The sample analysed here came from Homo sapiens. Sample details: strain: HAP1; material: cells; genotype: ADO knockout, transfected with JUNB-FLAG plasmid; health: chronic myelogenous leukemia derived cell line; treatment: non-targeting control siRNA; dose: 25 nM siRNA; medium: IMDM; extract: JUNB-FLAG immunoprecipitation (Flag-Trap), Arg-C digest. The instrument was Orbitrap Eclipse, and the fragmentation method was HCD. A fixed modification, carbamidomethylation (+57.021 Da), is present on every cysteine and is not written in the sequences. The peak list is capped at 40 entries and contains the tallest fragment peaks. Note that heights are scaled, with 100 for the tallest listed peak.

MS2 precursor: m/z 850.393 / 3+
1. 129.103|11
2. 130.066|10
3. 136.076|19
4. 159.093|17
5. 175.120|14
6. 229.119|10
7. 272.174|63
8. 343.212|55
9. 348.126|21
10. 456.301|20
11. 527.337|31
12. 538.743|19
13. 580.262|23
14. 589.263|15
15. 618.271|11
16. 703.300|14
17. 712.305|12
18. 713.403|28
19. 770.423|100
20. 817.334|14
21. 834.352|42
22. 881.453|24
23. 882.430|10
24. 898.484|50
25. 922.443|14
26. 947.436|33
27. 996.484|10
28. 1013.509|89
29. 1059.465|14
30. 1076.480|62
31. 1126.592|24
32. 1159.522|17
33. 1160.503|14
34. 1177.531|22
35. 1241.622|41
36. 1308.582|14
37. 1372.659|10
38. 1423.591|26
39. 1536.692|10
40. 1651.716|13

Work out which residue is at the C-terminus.
R = arginine.

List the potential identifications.
QSRMDTDLETMDLDQGGEALAPR
Probability correct: 99%
Other contenders: n/a

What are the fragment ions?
{"175.120": "y(1)", "229.119": "int. DL", "272.174": "y(2)", "343.212": "y(3)", "348.126": "int. MDT", "456.301": "y(4)", "527.337": "y(5)", "538.743": "b(9)^2", "580.262": "b(10)-H2O^2", "589.263": "b(10)^2", "618.271": "b(5)", "703.300": "b(12)-H2O^2", "712.305": "b(12)^2", "713.403": "y(7)", "770.423": "y(8)", "817.334": "b(7)-NH3", "834.352": "b(7)", "881.453": "y(9)-NH3", "898.484": "y(9)", "947.436": "b(8)", "996.484": "y(10)-NH3", "1013.509": "y(10)", "1059.465": "b(9)-NH3", "1076.480": "b(9)", "1126.592": "y(11)", "1159.522": "b(10)-H2O", "1160.503": "b(10)-NH3", "1177.531": "b(10)", "1241.622": "y(12)", "1308.582": "b(11)", "1372.659": "y(13)", "1423.591": "b(12)", "1536.692": "b(13)", "1651.716": "b(14)"}

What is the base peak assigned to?
The signal at m/z 770.423 is annotated y(8): the last 8 residues (GGEALAPR), charge 1+.

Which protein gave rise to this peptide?
U5 small nuclear ribonucleoprotein 200 kDa helicase (SNRNP200, O75643), residues 384 to 406.

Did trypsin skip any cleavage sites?
1 skipped, after R3.